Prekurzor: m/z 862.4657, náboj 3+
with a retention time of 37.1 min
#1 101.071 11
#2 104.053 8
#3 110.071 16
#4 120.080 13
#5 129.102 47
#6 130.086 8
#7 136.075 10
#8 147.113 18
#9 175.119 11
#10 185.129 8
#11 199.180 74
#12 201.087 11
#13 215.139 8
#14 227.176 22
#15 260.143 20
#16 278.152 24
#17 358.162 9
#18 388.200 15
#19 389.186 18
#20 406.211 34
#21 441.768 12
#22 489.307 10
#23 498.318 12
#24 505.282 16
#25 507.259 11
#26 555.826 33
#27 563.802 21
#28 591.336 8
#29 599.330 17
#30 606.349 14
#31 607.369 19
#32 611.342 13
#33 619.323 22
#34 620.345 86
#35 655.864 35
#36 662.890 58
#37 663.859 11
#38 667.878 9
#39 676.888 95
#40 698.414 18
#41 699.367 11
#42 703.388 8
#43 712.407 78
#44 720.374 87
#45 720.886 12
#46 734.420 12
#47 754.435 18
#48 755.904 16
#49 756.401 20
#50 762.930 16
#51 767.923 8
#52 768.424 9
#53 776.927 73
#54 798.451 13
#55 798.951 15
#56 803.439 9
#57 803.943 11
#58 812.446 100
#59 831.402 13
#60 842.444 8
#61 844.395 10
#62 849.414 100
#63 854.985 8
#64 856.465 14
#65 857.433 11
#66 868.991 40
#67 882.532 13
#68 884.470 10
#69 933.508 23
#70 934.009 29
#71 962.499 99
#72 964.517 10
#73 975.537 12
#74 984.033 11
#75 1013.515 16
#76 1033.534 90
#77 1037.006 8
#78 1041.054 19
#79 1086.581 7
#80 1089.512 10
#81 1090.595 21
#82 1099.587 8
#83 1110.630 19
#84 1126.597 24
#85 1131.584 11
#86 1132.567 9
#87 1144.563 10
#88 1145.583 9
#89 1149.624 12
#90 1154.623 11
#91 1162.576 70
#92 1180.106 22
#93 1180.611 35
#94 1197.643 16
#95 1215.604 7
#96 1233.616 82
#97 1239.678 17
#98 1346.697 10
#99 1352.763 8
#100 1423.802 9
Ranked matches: {"LISHRFKLDEIAEALETNVQMK": 0.99}
Chemical formula: C114H189N31O35S; Monoisotopic mass: 2584.3683 Da; Precursor mass error: +2.7 ppm; Matched intensity: 76%; Backbone bonds with an ion: 17 of 21; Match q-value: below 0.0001; Source protein: Alcohol dehydrogenase zinc-binding domain protein (Amuc_2116, B2UPP7); Residues: 338-359; Taxon: Akkermansia muciniphila; Neutral mass: 2584.375 Da
Fragment ions: 101.07 is imm(Q) | 104.05 is imm(M) | 110.07 is imm(H) | 120.08 is imm(F) | 129.10 is y1-H2O | 130.09 is y1-NH3 | 147.11 is y1 | 185.13 is int. IA | 199.18 is a2 | 201.09 is int. AE | 227.18 is b2 | 260.14 is y2-H2O | 278.15 is y2 | 358.16 is int. LDE | 388.20 is y3-H2O | 389.19 is y3-NH3 | 406.21 is y3 | 441.77 is b7++ | 489.31 is b8-H2O++ | 505.28 is y4 | 555.83 is b9++ | 607.37 is b5 | 611.34 is b10-H2O++ | 619.32 is y5 | 620.35 is b10++ | 667.88 is b11-H2O++ | 676.89 is b11++ | 712.41 is b12++ | 720.37 is y6 | 754.44 is b6 | 767.92 is b13-H2O++ | 768.42 is b13-H2O++ iso1 | 776.93 is b13++ | 803.44 is b14-H2O++ | 803.94 is b14-H2O++ iso1 | 812.45 is b14++ | 831.40 is y7-H2O | 849.41 is y7 | 856.47 is precursor-H2O+++ | 868.99 is b15++ | 882.53 is b7 | 933.51 is b16++ | 934.01 is b16++ iso1 | 962.50 is y8 | 984.03 is b17++ | 1033.53 is y9 | 1041.05 is b18++ | 1090.60 is b19++ | 1144.56 is y10-H2O | 1154.62 is b20++ | 1162.58 is y10 | 1180.11 is y20++ | 1180.61 is y20++ iso1 | 1215.60 is y11-H2O | 1233.62 is y11 | 1239.68 is b10 | 1346.70 is y12 | 1352.76 is b11 | 1423.80 is b12

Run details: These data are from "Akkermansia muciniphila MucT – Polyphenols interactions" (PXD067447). Origin (species): Akkermansia muciniphila ATCC BAA-835. Conditions of this sample: strain: MucT (ATCC BAA-835); material: cells; medium: basal medium; treatment: vehicle control; time: 21 h. Protease for the digest: trypsin. Instrument = Orbitrap Exploris 480; fragmentation = HCD.